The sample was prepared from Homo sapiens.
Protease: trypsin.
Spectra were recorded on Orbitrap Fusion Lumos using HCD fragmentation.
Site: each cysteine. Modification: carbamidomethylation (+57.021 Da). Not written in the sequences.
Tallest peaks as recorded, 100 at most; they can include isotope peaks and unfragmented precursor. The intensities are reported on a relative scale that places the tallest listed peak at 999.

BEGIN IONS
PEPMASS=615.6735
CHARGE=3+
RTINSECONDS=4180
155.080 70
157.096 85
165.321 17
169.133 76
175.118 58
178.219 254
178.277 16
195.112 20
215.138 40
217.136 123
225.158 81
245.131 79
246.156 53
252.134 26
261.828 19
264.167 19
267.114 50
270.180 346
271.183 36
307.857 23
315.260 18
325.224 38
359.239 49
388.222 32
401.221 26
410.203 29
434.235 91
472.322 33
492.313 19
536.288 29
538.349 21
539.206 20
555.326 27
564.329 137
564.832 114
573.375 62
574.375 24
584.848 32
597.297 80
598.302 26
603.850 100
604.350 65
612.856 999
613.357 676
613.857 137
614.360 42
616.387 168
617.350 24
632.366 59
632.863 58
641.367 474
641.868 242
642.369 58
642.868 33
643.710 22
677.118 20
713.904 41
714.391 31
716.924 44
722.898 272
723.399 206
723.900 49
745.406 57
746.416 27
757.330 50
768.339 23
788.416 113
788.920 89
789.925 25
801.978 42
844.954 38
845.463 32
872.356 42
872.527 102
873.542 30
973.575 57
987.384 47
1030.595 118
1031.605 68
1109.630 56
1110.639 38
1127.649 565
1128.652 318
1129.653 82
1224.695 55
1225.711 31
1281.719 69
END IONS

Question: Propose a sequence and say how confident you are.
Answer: GVLMYGPPGTGK(gg)TLLAR
Match confidence: 99%

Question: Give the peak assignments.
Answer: internal-GP at 155.08 | b(2)+ at 157.10 | y(1)+ at 175.12 | internal-PP at 195.11 | internal-TL at 215.14 | internal-LM-CO at 217.14 | internal-LM at 245.13 | y(2)+ at 246.16 | internal-GPP at 252.13 | b(3)+ at 270.18 | b(3)+ 13C at 271.18 | y(3)+ at 359.24 | b(4)+ at 401.22 | internal-PPGTG at 410.20 | y(4)+ at 472.32 | y(10)-H2O++ at 555.33 | y(10)++ at 564.33 | y(10)++ 13C at 564.83 | y(5)+ at 573.38 | y(5)+ 13C at 574.38 | y(11)-H2O++ at 603.85 | y(11)-H2O++ 13C at 604.35 | y(11)++ at 612.86 | y(11)++ 13C at 613.36 | y(11)++ 13C2 at 613.86 | y(11)++ 13C3 at 614.36 | y(12)-H2O++ at 632.37 | y(12)-H2O++ 13C at 632.86 | y(12)++ at 641.37 | y(12)++ 13C at 641.87 | y(12)++ 13C2 at 642.37 | y(12)++ 13C3 at 642.87 | y(13)-NH3++ at 714.39 | y(13)++ at 722.90 | y(13)++ 13C at 723.40 | y(13)++ 13C2 at 723.90 | y(14)++ at 788.42 | y(14)++ 13C at 788.92 | y(15)++ at 844.95 | y(15)++ 13C at 845.46 | y(7)+ at 872.53 | y(8)+ at 973.58 | y(9)+ at 1030.60 | y(9)+ 13C at 1031.61 | y(10)-H2O+ at 1109.63 | y(10)-H2O+ 13C at 1110.64 | y(10)+ at 1127.65 | y(10)+ 13C at 1128.65 | y(10)+ 13C2 at 1129.65 | y(11)+ at 1224.70 | y(12)+ at 1281.72
Likely also present: KLLMMAGIDDCYTSAR [z=3] - y(4)+ at 434.24 | y(5)+ at 597.30 | b(5)+ at 617.35 | b(7)+ at 745.41 | y(6)+ at 757.33 | y(7)+ at 872.36 | y(8)+ at 987.38